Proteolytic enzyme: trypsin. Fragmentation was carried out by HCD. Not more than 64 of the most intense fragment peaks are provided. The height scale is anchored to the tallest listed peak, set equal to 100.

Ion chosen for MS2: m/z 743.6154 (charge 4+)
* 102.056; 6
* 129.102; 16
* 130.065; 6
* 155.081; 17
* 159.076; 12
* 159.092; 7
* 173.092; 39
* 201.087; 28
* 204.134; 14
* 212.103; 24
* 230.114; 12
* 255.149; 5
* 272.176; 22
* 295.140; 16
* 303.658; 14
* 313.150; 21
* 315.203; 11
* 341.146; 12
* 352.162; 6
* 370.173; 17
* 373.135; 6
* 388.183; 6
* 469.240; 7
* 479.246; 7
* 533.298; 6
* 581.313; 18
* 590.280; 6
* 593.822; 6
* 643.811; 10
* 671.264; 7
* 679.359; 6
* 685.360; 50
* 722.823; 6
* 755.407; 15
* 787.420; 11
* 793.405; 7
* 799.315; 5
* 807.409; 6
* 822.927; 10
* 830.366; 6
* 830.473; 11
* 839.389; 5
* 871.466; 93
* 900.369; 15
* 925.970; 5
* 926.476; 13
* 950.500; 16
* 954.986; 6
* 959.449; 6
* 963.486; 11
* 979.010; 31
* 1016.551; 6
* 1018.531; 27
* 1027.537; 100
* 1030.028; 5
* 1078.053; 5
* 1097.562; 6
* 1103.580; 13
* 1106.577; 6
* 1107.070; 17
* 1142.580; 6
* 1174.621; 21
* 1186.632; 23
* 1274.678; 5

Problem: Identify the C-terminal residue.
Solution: Lysine, K.

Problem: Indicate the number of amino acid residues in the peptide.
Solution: Residues: 31.

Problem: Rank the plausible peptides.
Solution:
1) AEGDSAGTAGTPGGTPAGDKVASWELRVEGK (secure, 99%)

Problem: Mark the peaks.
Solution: 102.06 -> imm E | 129.10 -> y1-H2O | 155.08 -> int. PG | 159.08 -> int. SA | 159.09 -> imm W | 173.09 -> a2 | 201.09 -> b2 | 204.13 -> y2 | 212.10 -> int. PGG | 230.11 -> a3 | 313.15 -> int. GTPG | 341.15 -> int. PAGD | 373.14 -> b4 | 469.24 -> int. PAGDK | 581.31 -> y16+++ | 671.26 -> b8-H2O | 685.36 -> y20+++ | 787.42 -> y14++ | 799.32 -> b10-H2O | 830.47 -> y7 | 871.47 -> y16++ | 900.37 -> b11-H2O | 950.50 -> y18++ | 979.01 -> y19++ | 1016.55 -> y8 | 1018.53 -> y20-H2O++ | 1027.54 -> y20++ | 1078.05 -> y21++ | 1097.56 -> y22-H2O++ | 1103.58 -> y9 | 1106.58 -> y22++ | 1174.62 -> y10

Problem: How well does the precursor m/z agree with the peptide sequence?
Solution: Error in ppm: +0.2 (calculated m/z 743.6153).